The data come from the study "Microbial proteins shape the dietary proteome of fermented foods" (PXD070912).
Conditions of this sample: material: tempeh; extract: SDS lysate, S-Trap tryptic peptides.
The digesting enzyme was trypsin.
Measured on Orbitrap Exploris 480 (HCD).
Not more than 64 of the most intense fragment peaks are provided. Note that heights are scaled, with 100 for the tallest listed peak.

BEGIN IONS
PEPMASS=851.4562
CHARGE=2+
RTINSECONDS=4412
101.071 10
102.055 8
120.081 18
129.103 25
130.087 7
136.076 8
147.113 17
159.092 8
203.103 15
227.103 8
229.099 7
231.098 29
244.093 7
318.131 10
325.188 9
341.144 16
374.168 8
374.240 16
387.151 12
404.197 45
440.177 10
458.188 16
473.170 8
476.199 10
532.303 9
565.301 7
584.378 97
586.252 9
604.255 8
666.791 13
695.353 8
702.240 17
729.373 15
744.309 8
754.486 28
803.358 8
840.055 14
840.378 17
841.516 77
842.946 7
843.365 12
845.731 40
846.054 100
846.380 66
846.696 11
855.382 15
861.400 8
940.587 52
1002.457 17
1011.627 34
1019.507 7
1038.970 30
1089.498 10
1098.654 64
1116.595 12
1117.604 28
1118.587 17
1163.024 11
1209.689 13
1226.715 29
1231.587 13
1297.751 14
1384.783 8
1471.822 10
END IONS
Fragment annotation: Q immonium (101.071), E immonium (102.055), y1-H2O (129.103), y1-NH3 (130.087), y1 (147.113), a2 (203.103), b2 (231.098), b3 (318.131), internal PIN (325.188), internal SSAQ (374.168), y3 (374.240), b4-H2O (387.151), b5-H2O (458.188), b5 (476.199), y5 (584.378), b6-H2O (586.252), b6 (604.255), b8-H2O (744.309), y7 (754.486), y8 (841.516), prec-NH3(2+) (842.946), b9 (861.400), y9 (940.587), y10 (1011.627), y11 (1098.654), y12-NH3 (1209.689), y12 (1226.715), y13 (1297.751), y14 (1384.783), y15 (1471.822)
Putative IDs:
- TESSAQSAVSGLPINLK (confident)
Modifications: none | Share of listed intensity explained: 51% | Backbone bonds with an ion: 12 of 16 | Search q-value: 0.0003 | Measured neutral mass: 1700.898 Da | Specificity: one end was not made by the enzyme | Order taken from the database: T1-E2, G11-L12, P13-I14, N15-L16